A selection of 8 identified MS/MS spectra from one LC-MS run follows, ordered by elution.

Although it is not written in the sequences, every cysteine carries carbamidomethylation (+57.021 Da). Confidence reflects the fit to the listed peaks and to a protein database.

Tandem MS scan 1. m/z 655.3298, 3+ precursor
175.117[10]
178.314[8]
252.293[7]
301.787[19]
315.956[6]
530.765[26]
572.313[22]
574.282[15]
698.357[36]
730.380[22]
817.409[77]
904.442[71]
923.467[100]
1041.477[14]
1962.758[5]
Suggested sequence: NASRPTAPQHSSSAGGVPSR
Confidence: fairly confident, 90%
Mods: none
Error: +2.8 ppm
Explained intensity: 86%
Neutral mass: 1962.968 Da
Order not fixed by the main ion series: N1-A7, P8-Q9, S13-A14, G15-S19
Ion assignments:
175.12 → y1
572.31 → y6
730.38 → y8
817.41 → y9
904.44 → y10
698.36 → b7
923.47 → b9
530.77 → b10(2+)
574.28 → b11(2+)

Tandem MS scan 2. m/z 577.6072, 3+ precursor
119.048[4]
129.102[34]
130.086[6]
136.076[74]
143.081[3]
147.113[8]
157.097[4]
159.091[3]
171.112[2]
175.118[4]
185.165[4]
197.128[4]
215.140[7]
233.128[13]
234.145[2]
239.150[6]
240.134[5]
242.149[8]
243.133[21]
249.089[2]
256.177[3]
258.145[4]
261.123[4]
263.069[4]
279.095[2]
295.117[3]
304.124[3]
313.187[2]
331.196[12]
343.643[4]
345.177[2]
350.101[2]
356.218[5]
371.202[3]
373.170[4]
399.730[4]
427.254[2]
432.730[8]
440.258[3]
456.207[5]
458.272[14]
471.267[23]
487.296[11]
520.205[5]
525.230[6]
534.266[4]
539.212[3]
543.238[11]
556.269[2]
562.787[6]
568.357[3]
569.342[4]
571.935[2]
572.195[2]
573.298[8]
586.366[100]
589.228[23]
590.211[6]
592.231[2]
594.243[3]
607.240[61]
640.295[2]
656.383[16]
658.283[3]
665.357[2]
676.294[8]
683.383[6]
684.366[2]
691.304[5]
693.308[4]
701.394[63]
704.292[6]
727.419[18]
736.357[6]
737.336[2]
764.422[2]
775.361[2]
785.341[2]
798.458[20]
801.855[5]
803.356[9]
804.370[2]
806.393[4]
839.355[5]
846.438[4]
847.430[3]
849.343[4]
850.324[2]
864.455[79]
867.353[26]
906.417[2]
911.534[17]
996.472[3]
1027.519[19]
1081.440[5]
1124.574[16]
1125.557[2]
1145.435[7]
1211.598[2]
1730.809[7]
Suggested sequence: KEDM(+15.99)SPYYDVRPSK
Confidence: confident, 99%
Mods: oxidation on M4
Error: +0.9 ppm
Explained intensity: 75%
Neutral mass: 1729.800 Da
Order not fixed by the main ion series: none
Ion assignments:
147.11 → y1
234.15 → y2
331.20 → y3
487.30 → y4
586.37 → y5
701.39 → y6
864.46 → y7
432.73 → y7(2+)
1027.52 → y8
1124.57 → y9
562.79 → y9(2+)
1211.60 → y10
737.34 → y12(2+)
801.86 → y13(2+)
258.15 → b2
373.17 → b3
520.21 → b4
607.24 → b5
304.12 → b5(2+)
704.29 → b6
867.35 → b7
1145.44 → b9
129.10 → y1-H2O
130.09 → y1-NH3
313.19 → y3-H2O
157.10 → y3-H2O(2+)
568.36 → y5-H2O
569.34 → y5-NH3
683.38 → y6-H2O
684.37 → y6-NH3
846.44 → y7-H2O
847.43 → y7-NH3
240.13 → b2-H2O
456.21 → b4-CH4SO
543.24 → b5-CH4SO
589.23 → b5-H2O
590.21 → b5-NH3
295.12 → b5-H2O(2+)
640.30 → b6-CH4SO
343.64 → b6-H2O(2+)
803.36 → b7-CH4SO
849.34 → b7-H2O
850.32 → b7-NH3
1081.44 → b9-CH4SO
345.18 → a3
676.29 → a6
839.36 → a7
556.27 → precursor-CH4SO(3+)
571.94 → precursor-NH3(3+)
1730.81 → precursor
233.13 → internal-PY-CO
256.18 → internal-VR
261.12 → internal-PY
263.07 → internal-DM(+15.99)
279.10 → internal-YD
350.10 → internal-DM(+15.99)S
371.20 → internal-DVR
440.26 → internal-VRPS
534.27 → internal-YDVR
539.21 → internal-PYYD
136.08 → immonium Y

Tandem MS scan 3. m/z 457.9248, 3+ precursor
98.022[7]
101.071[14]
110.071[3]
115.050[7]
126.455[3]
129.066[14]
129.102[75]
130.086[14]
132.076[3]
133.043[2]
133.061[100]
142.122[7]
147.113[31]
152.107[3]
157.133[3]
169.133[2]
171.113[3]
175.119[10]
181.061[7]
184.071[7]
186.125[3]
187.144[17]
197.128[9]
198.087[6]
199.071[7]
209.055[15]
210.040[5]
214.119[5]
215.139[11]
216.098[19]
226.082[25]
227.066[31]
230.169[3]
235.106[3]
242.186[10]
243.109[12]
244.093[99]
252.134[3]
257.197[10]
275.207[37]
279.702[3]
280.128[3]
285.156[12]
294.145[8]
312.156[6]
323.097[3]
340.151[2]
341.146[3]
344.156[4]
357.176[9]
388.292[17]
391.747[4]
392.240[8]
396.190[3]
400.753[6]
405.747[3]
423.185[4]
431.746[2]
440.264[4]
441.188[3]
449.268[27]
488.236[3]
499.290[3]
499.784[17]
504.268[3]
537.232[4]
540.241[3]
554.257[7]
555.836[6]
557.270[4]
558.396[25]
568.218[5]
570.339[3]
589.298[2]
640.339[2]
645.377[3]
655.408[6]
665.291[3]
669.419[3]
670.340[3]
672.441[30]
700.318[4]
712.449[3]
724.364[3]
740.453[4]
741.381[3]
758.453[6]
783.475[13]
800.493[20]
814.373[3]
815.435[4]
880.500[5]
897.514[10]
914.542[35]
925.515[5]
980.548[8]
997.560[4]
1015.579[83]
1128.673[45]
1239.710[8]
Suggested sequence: DQLTNQNVAIKK
Confidence: confident, 99%
Mods: none
Error: +0.6 ppm
Explained intensity: 61%
Neutral mass: 1370.753 Da
Order not fixed by the main ion series: D1-Q2
Ion assignments:
147.11 → y1
275.21 → y2
388.29 → y3
230.17 → y4(2+)
558.40 → y5
279.70 → y5(2+)
672.44 → y6
800.49 → y7
400.75 → y7(2+)
914.54 → y8
1128.67 → y10
244.09 → b2
357.18 → b3
814.37 → b7
129.10 → y1-H2O
130.09 → y1-NH3
257.20 → y2-H2O
655.41 → y6-NH3
783.48 → y7-NH3
392.24 → y7-NH3(2+)
897.51 → y8-NH3
499.29 → y9-H2O(2+)
499.78 → y9-NH3(2+)
555.84 → y10-H2O(2+)
1239.71 → y11-NH3
226.08 → b2-H2O
227.07 → b2-NH3
340.15 → b3-NH3
554.26 → b5-H2O
216.10 → a2
171.11 → internal-VA
186.13 → internal-NV-CO
187.14 → internal-LT-CO
197.13 → internal-LT-H2O
214.12 → internal-NV
215.14 → internal-LT
242.19 → internal-IK
243.11 → internal-NQ
285.16 → internal-NVA
344.16 → internal-TNQ
101.07 → immonium Q

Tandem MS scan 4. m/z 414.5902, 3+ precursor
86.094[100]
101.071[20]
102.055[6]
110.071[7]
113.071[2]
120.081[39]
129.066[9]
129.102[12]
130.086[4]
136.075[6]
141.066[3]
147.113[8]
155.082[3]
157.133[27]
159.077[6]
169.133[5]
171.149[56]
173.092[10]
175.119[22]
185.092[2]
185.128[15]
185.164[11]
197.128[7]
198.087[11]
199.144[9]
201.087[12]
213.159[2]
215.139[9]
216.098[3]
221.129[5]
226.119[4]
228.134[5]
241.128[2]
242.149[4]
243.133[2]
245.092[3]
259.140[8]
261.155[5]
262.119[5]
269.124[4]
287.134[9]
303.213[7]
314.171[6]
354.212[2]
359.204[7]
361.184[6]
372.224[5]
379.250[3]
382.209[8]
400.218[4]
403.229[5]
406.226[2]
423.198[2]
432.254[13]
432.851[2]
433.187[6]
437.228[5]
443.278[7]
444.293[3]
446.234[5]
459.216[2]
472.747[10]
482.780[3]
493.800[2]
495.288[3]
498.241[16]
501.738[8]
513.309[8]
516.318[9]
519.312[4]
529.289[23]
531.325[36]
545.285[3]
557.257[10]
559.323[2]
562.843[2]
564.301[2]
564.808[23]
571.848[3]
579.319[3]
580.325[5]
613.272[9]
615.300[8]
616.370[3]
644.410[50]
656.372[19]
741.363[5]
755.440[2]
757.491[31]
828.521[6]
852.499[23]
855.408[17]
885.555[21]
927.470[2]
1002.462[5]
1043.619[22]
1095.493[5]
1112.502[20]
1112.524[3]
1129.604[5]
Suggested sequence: VVGTGALLVERK
Confidence: confident, 99%
Mods: none
Error: -1.2 ppm
Explained intensity: 43%
Neutral mass: 1240.749 Da
Order not fixed by the main ion series: none
Ion assignments:
147.11 → y1
303.21 → y2
432.25 → y3
531.33 → y4
644.41 → y5
757.49 → y6
379.25 → y6(2+)
828.52 → y7
885.56 → y8
443.28 → y8(2+)
493.80 → y9(2+)
1043.62 → y10
571.85 → y11(2+)
199.14 → b2
129.10 → y1-H2O
130.09 → y1-NH3
513.31 → y4-H2O
562.84 → y11-H2O(2+)
171.15 → a2
198.09 → internal-GTG-H2O
216.10 → internal-GTG
242.15 → internal-GAL
287.13 → internal-GTGA
86.09 → immonium L/I
102.06 → immonium E

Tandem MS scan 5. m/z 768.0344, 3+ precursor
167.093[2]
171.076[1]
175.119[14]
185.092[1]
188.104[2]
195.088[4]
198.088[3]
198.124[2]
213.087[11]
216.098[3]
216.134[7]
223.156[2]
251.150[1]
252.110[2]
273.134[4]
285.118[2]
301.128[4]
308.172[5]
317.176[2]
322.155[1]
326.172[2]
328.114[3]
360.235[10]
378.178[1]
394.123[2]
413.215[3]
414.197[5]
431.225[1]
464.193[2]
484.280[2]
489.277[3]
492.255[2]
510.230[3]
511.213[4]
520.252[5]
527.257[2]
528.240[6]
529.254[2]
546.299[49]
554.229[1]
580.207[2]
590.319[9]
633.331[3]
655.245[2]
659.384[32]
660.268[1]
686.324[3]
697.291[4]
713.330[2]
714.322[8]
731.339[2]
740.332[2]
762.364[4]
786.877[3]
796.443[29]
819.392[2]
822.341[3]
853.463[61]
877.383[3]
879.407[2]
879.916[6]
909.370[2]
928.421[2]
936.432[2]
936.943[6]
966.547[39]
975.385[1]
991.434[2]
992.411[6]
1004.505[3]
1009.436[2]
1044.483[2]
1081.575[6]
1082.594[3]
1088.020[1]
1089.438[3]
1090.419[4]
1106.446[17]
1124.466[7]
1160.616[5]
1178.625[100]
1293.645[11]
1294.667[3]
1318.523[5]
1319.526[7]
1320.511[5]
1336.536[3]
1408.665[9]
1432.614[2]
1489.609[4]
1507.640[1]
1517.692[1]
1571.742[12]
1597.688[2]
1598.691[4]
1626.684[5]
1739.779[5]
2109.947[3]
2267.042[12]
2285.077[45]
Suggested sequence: QSSKNWYDDPDIGHIGEGKR
Confidence: confident, 99%
Mods: none
Error: +1.7 ppm
Explained intensity: 78%
Neutral mass: 2301.081 Da
Order not fixed by the main ion series: Q1-S2, S3-K4, G18-K19
Ion assignments:
175.12 → y1
360.24 → y3
489.28 → y4
546.30 → y5
659.38 → y6
796.44 → y7
853.46 → y8
966.55 → y9
1081.58 → y10
1178.63 → y11
1293.65 → y12
1408.67 → y13
1571.74 → y14
879.41 → y15(2+)
936.43 → y16(2+)
216.10 → b2
431.23 → b4
273.13 → b5(2+)
731.34 → b6
1009.44 → b8
1124.47 → b9
1336.54 → b11
1160.62 → y11-H2O
198.09 → b2-H2O
285.12 → b3-H2O
413.22 → b4-H2O
414.20 → b4-NH3
527.26 → b5-H2O
528.24 → b5-NH3
713.33 → b6-H2O
714.32 → b6-NH3
877.38 → b7-NH3
991.43 → b8-H2O
992.41 → b8-NH3
1106.45 → b9-H2O
554.23 → b9-NH3(2+)
1318.52 → b11-H2O
1319.53 → b11-NH3
660.27 → b11-NH3(2+)
1432.61 → b12-NH3
1489.61 → b13-NH3
1626.68 → b14-NH3
1739.78 → b15-NH3
2109.95 → b19-H2O
188.10 → a2
762.36 → precursor-NH3(3+)
167.09 → internal-GH-CO
185.09 → internal-DP-CO
195.09 → internal-GH
198.12 → internal-SK-H2O
213.09 → internal-DP
216.13 → internal-SK
223.16 → internal-HI-CO
251.15 → internal-HI
301.13 → internal-NW
308.17 → internal-IGH
326.17 → internal-PDI
328.11 → internal-DDP
394.12 → internal-YDD
464.19 → internal-NWY
520.25 → internal-PDIGH
580.21 → internal-WYDD
633.33 → internal-PDIGHI

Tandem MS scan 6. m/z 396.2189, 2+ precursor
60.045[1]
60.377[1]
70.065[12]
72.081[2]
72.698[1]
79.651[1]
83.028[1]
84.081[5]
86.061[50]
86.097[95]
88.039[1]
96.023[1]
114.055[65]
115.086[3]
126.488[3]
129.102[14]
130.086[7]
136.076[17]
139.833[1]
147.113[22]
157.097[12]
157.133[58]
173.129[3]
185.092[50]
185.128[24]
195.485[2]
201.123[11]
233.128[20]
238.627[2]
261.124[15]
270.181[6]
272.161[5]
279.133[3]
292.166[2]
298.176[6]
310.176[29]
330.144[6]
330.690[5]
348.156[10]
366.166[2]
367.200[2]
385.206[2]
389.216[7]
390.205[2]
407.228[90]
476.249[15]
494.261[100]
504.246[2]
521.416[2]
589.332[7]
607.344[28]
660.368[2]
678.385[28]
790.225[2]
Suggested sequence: (+42.01)-AALSPYK
Confidence: confident, 99%
Mods: acetylation on the N-terminus
Error: +0.9 ppm
Explained intensity: 97%
Neutral mass: 790.423 Da
Order not fixed by the main ion series: none
Ion assignments:
147.11 → y1
310.18 → y2
407.23 → y3
494.26 → y4
607.34 → y5
678.39 → y6
114.06 → b1
185.09 → b2
298.18 → b3
385.21 → b4
129.10 → y1-H2O
130.09 → y1-NH3
292.17 → y2-H2O
389.22 → y3-H2O
390.21 → y3-NH3
476.25 → y4-H2O
238.63 → y4-H2O(2+)
589.33 → y5-H2O
660.37 → y6-H2O
330.69 → y6-H2O(2+)
367.20 → b4-H2O
86.06 → a1
157.10 → a2
270.18 → a3
157.13 → internal-AL-CO
173.13 → internal-LS-CO
185.13 → internal-AL
201.12 → internal-LS
233.13 → internal-PY-CO
261.12 → internal-PY
272.16 → internal-ALS
330.14 → internal-SPY-H2O
348.16 → internal-SPY
60.05 → immonium S
70.07 → immonium P
84.08 → immonium K-NH3
86.10 → immonium L/I
136.08 → immonium Y

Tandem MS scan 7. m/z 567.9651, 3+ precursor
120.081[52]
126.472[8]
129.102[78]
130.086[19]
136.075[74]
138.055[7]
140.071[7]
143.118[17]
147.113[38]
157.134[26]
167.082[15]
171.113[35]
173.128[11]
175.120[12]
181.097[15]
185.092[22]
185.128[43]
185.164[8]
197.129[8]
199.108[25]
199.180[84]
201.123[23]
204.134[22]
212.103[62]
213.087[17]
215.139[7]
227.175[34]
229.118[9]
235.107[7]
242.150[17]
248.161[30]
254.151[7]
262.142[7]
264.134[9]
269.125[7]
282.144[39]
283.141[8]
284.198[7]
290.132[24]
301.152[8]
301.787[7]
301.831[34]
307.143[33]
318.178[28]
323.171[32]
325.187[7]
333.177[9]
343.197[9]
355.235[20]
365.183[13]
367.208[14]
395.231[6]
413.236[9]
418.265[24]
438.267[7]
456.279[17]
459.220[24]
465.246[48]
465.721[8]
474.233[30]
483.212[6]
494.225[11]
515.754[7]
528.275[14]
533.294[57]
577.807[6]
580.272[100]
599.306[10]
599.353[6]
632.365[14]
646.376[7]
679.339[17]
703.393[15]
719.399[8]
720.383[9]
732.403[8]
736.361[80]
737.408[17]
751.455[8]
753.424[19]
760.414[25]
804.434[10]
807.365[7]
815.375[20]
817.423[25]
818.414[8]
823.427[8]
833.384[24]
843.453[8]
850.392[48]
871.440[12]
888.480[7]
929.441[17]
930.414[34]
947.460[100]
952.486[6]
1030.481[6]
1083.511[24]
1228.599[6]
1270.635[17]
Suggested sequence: ILQTPTTPNGVDFNGK
Confidence: confident, 99%
Mods: none
Error: +0.1 ppm
Explained intensity: 47%
Neutral mass: 1700.873 Da
Order not fixed by the main ion series: P5-T7, P8-N9
Ion assignments:
147.11 → y1
204.13 → y2
318.18 → y3
465.25 → y4
580.27 → y5
679.34 → y6
736.36 → y7
947.46 → y9
474.23 → y9(2+)
227.18 → b2
355.24 → b3
456.28 → b4
129.10 → y1-H2O
130.09 → y1-NH3
301.15 → y3-NH3
833.38 → y8-NH3
929.44 → y9-H2O
465.72 → y9-NH3(2+)
515.75 → y10-H2O(2+)
1228.60 → y12-H2O
438.27 → b4-H2O
199.18 → a2
171.11 → internal-TP-CO
181.10 → internal-TP-H2O
199.11 → internal-TP
212.10 → internal-PN
242.15 → internal-LQ
269.13 → internal-PNG
325.19 → internal-LQT-H2O
343.20 → internal-LQT
120.08 → immonium F

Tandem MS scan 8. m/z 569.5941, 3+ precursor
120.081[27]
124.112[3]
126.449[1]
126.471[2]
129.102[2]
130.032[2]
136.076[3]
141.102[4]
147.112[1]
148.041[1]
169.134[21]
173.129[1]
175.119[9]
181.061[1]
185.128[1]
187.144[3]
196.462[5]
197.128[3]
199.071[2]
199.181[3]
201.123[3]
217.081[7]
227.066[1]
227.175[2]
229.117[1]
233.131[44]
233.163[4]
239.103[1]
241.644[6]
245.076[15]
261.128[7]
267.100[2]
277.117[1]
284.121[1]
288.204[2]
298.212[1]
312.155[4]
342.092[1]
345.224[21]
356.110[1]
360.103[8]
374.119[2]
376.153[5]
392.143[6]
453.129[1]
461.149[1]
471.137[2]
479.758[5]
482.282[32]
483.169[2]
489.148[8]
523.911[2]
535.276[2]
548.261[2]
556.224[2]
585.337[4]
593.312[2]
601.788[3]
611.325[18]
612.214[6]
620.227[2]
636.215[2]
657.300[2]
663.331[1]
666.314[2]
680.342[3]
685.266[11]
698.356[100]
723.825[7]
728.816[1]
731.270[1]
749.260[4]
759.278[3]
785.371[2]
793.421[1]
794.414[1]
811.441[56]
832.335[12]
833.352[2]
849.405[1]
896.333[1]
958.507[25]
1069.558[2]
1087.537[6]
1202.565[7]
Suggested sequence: M(+15.99)LDEDEFLSEHGIR
Confidence: confident, 99%
Mods: oxidation on M1
Error: -0.7 ppm
Explained intensity: 80%
Neutral mass: 1705.760 Da
Order not fixed by the main ion series: M1-L2
Ion assignments:
175.12 → y1
288.20 → y2
345.22 → y3
482.28 → y4
241.64 → y4(2+)
611.33 → y5
698.36 → y6
811.44 → y7
958.51 → y8
479.76 → y8(2+)
601.79 → y10(2+)
666.31 → y11(2+)
723.83 → y12(2+)
261.13 → b2
376.15 → b3
620.23 → b5
749.26 → b6
896.33 → b7
593.31 → y5-H2O
680.34 → y6-H2O
794.41 → y7-NH3
535.28 → y9-H2O(2+)
197.13 → b2-CH4SO
312.16 → b3-CH4SO
556.22 → b5-CH4SO
685.27 → b6-CH4SO
832.34 → b7-CH4SO
233.13 → a2
548.26 → precursor-CH4SO(3+)
173.13 → internal-LS-CO
199.07 → internal-SE-H2O
201.12 → internal-LS
217.08 → internal-SE
227.07 → internal-DE-H2O
229.12 → internal-LD
245.08 → internal-DE
277.12 → internal-EF
342.09 → internal-DED-H2O
356.11 → internal-EDE-H2O
360.10 → internal-DED
374.12 → internal-EDE
392.14 → internal-DEF
489.15 → internal-DEDE
120.08 → immonium F

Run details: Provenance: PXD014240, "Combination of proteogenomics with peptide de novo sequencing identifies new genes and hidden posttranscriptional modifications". Organism: Sordaria macrospora. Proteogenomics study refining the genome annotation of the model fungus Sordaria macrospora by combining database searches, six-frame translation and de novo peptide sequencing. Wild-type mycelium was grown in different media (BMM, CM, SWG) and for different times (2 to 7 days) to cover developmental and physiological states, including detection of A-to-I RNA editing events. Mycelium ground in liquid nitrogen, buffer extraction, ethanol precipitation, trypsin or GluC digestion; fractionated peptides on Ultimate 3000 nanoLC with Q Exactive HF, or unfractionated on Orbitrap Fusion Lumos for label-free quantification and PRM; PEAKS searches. Experimental condition: strain: R19027 (wild type); genotype: wild type; genome: PRJNA391581; material: mycelium; time: 7 days; medium: BMM liquid medium; method: trypsin digestion, pH 8. The enzyme used for digestion was trypsin.